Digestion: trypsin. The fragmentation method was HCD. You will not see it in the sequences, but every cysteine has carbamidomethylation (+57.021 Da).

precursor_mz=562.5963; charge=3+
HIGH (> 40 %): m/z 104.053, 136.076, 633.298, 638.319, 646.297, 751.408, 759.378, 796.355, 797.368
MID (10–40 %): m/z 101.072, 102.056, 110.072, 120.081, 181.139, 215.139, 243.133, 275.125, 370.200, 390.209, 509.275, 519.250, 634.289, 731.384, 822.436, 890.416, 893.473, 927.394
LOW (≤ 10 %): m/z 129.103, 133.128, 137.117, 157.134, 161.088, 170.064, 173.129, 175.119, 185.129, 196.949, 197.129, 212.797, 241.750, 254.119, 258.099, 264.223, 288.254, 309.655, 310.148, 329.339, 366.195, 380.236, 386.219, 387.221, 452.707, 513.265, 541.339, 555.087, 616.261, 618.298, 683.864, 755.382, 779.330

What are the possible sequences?
HHLEEIMYNENTR
Chance of being right: 99%

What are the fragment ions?
102.06 -> imm. E | 104.05 -> imm. M | 110.07 -> imm. H | 136.08 -> imm. Y | 175.12 -> y1 | 215.14 -> internal LE-CO | 243.13 -> internal LE | 275.13 -> b2 | 370.20 -> b3-H2O | 390.21 -> y3 | 519.25 -> y4 | 616.26 -> y5-NH3 | 618.30 -> a5 | 633.30 -> y5 | 646.30 -> b5 | 731.38 -> a6 | 759.38 -> b6 | 779.33 -> y6-NH3 | 796.36 -> y6 | 890.42 -> b7 | 927.39 -> y7

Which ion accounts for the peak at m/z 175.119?
For m/z 175.119, the assignment is y1: the last residue (R), charge 1+.

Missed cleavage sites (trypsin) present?
The peptide contains none.